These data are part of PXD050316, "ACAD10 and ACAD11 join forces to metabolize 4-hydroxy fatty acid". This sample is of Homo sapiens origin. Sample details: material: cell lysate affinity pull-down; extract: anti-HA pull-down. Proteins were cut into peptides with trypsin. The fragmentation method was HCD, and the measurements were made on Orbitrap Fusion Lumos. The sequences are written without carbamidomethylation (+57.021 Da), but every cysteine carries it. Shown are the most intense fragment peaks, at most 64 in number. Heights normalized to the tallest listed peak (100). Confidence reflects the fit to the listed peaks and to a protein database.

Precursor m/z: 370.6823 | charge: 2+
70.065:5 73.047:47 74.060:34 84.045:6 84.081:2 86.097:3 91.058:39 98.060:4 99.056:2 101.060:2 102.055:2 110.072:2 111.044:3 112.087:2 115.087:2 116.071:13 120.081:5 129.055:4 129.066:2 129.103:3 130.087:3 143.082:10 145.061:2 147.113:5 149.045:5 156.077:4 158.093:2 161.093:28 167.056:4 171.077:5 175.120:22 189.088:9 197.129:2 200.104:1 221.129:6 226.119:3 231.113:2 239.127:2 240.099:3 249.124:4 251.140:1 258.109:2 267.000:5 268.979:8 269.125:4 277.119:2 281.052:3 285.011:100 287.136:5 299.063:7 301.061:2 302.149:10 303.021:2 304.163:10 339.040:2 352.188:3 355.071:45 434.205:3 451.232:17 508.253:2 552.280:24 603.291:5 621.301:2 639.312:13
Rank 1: TSGNSFK (prob. 0.65) / TSGFGSGK (prob. 0.15)
The fragments do not clearly separate these candidates.
Labelled peaks (best match): [(74.060, "a1"), (84.081, "immonium K-NH3"), (120.081, "immonium F"), (129.103, "y1-H2O"), (130.087, "y1-NH3"), (147.113, "y1"), (161.093, "a2"), (171.077, "b2-H2O"), (189.088, "b2"), (239.127, "y4-H2O 2+"), (552.280, "y5"), (621.301, "y6-H2O"), (639.312, "y6")]